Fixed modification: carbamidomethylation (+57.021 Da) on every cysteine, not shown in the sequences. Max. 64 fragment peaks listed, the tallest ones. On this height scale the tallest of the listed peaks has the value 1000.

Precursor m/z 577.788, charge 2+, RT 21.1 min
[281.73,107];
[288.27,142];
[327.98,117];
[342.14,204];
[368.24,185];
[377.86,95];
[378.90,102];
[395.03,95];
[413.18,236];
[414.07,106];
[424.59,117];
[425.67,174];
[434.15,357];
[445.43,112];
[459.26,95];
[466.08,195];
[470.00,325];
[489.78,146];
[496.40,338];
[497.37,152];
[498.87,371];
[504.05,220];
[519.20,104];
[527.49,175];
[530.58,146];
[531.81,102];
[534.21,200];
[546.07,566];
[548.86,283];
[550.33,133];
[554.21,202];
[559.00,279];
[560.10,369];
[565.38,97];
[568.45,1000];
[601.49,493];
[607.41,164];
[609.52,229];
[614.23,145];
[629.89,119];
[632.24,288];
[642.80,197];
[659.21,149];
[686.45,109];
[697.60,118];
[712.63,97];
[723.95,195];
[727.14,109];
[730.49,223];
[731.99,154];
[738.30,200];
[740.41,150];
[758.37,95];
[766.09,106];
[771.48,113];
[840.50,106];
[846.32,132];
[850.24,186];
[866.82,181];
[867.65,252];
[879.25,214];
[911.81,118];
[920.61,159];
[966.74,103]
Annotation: y4 = 496.40 | y6 = 738.30 | y8++ = 470.00 | b5 = 546.07 | b6 = 659.21 | b8 = 879.25 | prec-H2O++ = 568.45 | y4 iso1 = 497.37
Top hit: DTVTEIGYTR
Confidence in the match: good, 90%
Modified residues: none; Molecular formula: C49H79N13O19; Bonds covered: 5 of 9; Species: Trichococcus patagoniensis; Neutral mass: 1153.561 Da

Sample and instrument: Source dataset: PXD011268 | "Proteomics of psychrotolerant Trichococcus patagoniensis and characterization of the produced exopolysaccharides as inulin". Organism: Trichococcus patagoniensis. The protease here was trypsin. Spectra were acquired by CID fragmentation; the instrument was LTQ Orbitrap. MS2 resolution: low (0.5 m/z tolerance).